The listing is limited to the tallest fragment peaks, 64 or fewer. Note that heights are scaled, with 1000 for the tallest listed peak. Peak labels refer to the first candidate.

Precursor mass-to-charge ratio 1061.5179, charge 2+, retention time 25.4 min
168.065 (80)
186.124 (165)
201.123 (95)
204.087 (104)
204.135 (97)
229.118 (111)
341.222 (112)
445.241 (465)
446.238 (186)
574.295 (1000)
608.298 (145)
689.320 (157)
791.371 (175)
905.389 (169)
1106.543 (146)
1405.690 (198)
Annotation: 204.135 = y2+ +GK, 574.295 = b5+, 689.320 = b6+ +D, 905.389 = b8+ +SE, 186.124 = y2-H2O+, 201.123 = internal-EV-CO, 229.118 = internal-EV
Call: MEVLTDSEGWILIDRC(cam)GK (confidence 60%)
Precursor neutral mass: 2121.021 Da

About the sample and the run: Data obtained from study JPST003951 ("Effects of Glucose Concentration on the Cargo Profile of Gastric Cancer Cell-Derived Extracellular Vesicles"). Sampled organism(s): Mus musculus. Experimental condition: strain: GAN-KP gastric cancer cells; material: extracellular vesicles from conditioned medium. Cleavage enzyme: trypsin. These spectra were measured on Q Exactive.